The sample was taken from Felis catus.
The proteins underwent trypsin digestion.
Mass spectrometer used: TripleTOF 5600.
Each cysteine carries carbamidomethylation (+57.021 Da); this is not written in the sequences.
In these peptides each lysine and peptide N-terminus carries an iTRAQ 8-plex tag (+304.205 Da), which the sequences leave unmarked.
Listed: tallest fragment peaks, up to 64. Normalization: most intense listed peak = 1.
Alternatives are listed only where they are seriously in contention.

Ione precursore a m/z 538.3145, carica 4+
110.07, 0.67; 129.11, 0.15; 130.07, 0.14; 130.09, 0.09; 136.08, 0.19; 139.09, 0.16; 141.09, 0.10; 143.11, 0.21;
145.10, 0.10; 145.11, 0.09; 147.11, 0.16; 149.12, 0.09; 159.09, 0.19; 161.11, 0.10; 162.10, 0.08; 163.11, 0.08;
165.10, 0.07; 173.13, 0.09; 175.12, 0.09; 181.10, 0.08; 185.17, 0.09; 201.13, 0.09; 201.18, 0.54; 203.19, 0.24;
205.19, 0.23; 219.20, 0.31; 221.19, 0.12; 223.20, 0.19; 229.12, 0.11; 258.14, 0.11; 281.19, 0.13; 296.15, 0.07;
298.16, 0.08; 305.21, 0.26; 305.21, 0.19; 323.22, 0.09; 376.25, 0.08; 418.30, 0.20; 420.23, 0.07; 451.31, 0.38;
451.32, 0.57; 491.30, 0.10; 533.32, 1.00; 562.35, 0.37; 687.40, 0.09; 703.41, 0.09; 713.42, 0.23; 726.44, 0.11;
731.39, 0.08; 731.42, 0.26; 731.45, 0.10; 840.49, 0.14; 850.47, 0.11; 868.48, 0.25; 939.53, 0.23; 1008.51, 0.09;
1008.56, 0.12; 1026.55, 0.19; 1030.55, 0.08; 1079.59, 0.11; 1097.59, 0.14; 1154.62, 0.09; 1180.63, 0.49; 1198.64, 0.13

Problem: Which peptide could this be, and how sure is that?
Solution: LDPTHASATLLFQK
Reliability: 0.99
Other possibilities: none

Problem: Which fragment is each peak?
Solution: 110.07 H immonium | 305.21 whole tag | 418.30 b1+ | 451.32 y1+ | 533.32 b2+ | 562.35 y2-NH3+ | 713.42 b4-H2O+ | 726.44 y3+ | 731.42 b4+ | 840.49 a5+ | 850.47 b13++ | 868.48 b5+ | 939.53 b6+ | 1026.55 b7+ | 1079.59 b8-H2O+ | 1097.59 b8+ | 1180.63 b9-H2O+ | 1198.64 b9+

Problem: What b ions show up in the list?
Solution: b1, b2, b4, b5, b6, b7, b8, b9 and b13.

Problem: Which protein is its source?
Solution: Xanthine dehydrogenase/oxidase (XDH, Q9MYW6), residues 537 to 550.